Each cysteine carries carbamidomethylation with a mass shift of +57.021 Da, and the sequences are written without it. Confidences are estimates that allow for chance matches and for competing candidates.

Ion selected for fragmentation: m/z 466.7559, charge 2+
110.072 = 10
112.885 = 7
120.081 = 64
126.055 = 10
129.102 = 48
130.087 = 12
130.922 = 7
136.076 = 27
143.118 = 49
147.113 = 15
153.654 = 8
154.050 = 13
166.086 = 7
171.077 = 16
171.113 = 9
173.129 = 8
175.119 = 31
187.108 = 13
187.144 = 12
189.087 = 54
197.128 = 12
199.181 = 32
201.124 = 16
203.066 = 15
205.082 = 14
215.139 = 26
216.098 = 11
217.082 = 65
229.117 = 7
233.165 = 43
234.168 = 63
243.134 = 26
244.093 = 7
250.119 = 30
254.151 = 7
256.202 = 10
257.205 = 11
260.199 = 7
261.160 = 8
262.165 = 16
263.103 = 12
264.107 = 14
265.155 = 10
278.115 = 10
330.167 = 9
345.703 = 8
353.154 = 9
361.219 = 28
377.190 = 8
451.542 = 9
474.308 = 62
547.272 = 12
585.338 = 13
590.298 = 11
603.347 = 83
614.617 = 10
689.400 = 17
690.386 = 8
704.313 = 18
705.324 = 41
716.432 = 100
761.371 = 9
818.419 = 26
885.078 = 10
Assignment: SELEIVSR
Chance of being right: 98%
Monoisotopic mass: 931.4975 Da
Error: -0.2 ppm
Bonds covered: 5 of 7
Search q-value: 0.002
Source protein: Clustered mitochondria protein 1 (CLU1, Q03690)
Position in protein: 812-819
Species: Saccharomyces cerevisiae
Precursor neutral mass: 931.497 Da
Peptide ends: one end was not made by the enzyme
Peak annotations: y1 = 175.119; y3 = 361.219; y4 = 474.308; y5 = 603.347; y6 = 716.432; b2 = 217.082; b3 = 330.167; y5-H2O = 585.338; a2 = 189.087

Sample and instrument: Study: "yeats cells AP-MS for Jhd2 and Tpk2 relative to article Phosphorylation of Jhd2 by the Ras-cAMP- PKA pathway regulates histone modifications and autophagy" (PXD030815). The biological material was derived from Saccharomyces cerevisiae. Recorded for this sample: material: affinity-purified protein complexes from cell lysate; medium: YPD rich medium; time: grown to OD600 1.0; extract: anti-FLAG or IgG bead affinity purification, on-bead trypsin digest. The protease here was trypsin. Instrument = Q Exactive HF; fragmentation = HCD.